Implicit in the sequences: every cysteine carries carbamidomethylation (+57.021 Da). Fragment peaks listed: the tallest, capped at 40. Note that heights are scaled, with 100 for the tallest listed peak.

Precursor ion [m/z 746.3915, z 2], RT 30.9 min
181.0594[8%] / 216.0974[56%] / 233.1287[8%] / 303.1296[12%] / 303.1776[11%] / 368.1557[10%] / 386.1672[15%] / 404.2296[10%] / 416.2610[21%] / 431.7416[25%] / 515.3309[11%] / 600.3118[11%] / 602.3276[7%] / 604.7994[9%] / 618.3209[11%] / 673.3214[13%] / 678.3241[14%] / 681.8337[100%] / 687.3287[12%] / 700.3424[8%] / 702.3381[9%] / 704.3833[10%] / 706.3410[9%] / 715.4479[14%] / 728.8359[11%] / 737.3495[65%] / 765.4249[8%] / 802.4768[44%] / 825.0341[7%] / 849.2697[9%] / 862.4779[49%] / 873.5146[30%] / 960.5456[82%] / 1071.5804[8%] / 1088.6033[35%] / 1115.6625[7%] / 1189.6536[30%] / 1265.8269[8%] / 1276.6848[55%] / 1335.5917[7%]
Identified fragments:
* 303.18 = y(2) +QR
* 416.26 = y(3) +L
* 515.33 = y(4) +V
* 715.45 = y(6) +SL
* 802.48 = y(7) +S
* 873.51 = y(8) +A
* 960.55 = y(9) +S
* 1088.60 = y(10) +Q
* 1189.65 = y(11) +T
* 1276.68 = y(12) +S
* 216.10 = b(2) +SQ
* 303.13 = b(3) +S
* 1071.58 = y(10)-NH3
* 386.17 = b(4)-H2O
What it could be: {"SQSTQSASSLVLQR": 0.99}
Mods: none; Elemental formula: C60H106N20O24; Monoisotopic mass: 1490.7689 Da; Bond coverage: 10 of 13; Species: Chaetomium thermophilum; Observed mass: 1490.768 Da

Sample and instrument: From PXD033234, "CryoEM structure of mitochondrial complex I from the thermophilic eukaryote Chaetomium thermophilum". In terms of species, the sample is from Thermochaetoides thermophila. The sample: material: purified mitochondrial complex I. For digestion, trypsin was used. Peptides were fragmented with HCD and the spectra were recorded on Orbitrap Fusion Lumos.